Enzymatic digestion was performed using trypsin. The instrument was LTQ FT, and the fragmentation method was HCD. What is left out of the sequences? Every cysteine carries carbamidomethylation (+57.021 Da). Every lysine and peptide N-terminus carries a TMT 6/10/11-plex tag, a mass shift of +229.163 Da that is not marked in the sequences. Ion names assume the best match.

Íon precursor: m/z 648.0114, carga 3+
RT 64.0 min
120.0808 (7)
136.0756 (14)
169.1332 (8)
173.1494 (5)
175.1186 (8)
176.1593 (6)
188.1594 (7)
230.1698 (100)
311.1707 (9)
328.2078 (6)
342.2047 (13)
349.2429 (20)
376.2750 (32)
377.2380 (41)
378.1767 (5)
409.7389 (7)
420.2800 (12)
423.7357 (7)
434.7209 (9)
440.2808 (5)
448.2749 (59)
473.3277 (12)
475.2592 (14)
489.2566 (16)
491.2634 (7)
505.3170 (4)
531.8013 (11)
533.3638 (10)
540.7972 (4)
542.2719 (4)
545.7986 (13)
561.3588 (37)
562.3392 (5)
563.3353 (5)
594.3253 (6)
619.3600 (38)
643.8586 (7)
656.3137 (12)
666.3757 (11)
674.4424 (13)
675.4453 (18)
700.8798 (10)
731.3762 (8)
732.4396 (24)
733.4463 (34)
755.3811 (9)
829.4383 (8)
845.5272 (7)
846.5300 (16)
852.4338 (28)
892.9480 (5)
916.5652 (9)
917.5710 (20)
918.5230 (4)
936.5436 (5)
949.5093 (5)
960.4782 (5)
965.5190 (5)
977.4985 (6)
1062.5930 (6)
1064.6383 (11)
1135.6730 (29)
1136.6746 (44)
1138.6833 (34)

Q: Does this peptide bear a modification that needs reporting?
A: No, nothing to report.

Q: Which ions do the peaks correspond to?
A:
ion	m/z
whole tag	230.1698
y7	852.4338
b6 2+	489.2566
imm Y	136.0756
b7 2+	545.7986
b4 2+	342.2047
y5	656.3137
b4-NH3	666.3757
b10 2+	700.8798
y6	755.3811
PVN internal	311.1707
b5-NH3	829.4383
y1	175.1186
imm F	120.0808
b5 2+	423.7357
b9 2+	643.8586
b8 2+	594.3253
b6	977.4985
b2-NH3	440.2808
a6	949.5093
b6-NH3	960.4782
y8	965.5190
y3-NH3	378.1767
y4	542.2719

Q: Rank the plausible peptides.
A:
1. ARPEYMLPVNFYGR, 99%

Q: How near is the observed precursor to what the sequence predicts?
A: m/z (calc) = 648.0117; error = -0.5 ppm.

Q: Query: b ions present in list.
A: b4, b5, b6, b7, b8, b9 and b10.

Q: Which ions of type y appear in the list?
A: y1, y4, y5, y6, y7 and y8.

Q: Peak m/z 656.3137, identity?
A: The peak at m/z 656.3137 is the ion y5, which here means the last 5 residues (NFYGR), charge 1+.